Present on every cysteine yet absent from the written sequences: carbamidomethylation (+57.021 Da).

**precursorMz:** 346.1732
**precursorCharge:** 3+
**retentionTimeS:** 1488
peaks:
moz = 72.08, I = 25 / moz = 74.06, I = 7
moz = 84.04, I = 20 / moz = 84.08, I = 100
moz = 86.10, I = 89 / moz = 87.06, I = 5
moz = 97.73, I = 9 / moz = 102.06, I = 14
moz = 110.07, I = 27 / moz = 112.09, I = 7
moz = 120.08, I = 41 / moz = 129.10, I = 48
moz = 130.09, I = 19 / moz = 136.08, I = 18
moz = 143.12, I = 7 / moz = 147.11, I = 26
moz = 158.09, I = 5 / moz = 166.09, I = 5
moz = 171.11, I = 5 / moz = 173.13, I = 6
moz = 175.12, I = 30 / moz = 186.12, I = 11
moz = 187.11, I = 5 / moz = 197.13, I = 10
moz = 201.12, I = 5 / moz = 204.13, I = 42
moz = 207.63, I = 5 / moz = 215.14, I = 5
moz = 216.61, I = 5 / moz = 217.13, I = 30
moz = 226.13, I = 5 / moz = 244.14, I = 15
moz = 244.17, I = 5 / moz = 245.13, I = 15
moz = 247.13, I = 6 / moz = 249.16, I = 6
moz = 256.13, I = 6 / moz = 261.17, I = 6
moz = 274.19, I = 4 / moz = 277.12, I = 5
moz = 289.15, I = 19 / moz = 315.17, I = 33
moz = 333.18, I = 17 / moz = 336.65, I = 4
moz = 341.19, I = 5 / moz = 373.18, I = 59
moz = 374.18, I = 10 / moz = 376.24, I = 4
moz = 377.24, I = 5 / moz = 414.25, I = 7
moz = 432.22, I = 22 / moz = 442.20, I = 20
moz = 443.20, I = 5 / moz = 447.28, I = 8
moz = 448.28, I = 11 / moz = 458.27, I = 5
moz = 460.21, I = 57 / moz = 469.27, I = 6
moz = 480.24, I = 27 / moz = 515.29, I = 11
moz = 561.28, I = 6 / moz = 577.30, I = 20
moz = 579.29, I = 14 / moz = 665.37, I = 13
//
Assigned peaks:
y1	147.11
y1(2+)	74.06
y2	204.13
y3	333.18
y4	480.24
y5	577.30
y5(2+)	289.15
b2	244.14
b3	373.18
b4	460.21
y1-H2O	129.10
y1-NH3	130.09
y2-H2O	186.12
y2-NH3	187.11
y3-H2O	315.17
b2-H2O	226.13
b4-H2O	442.20
a4	432.22
imm(E-H2O)	84.04
imm(K-NH3)	84.08
imm(E)	102.06
imm(R-NH3)	112.09
imm(F)	120.08
ID: RSESPFEGK
Confidence: 99%
Mods: none
Chemical formula: C44H69N13O16
Precursor mass error: -0.7 ppm
Intensity explained: 58%
From protein: Microtubule-associated protein 1B (Map1b, P14873)
Position in protein: 1419-1427
Stretches of unproven order: R1-S2

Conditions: The sample under study is from Mus musculus. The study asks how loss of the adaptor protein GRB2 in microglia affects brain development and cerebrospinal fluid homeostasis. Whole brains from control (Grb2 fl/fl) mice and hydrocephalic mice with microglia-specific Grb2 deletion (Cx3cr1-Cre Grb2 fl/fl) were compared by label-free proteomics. Sample details: material: whole brain; genotype: wild type (Grb2 fl/fl control). Peptides were generated by digestion with trypsin. Recorded with HCD fragmentation (instrument: Q Exactive Plus).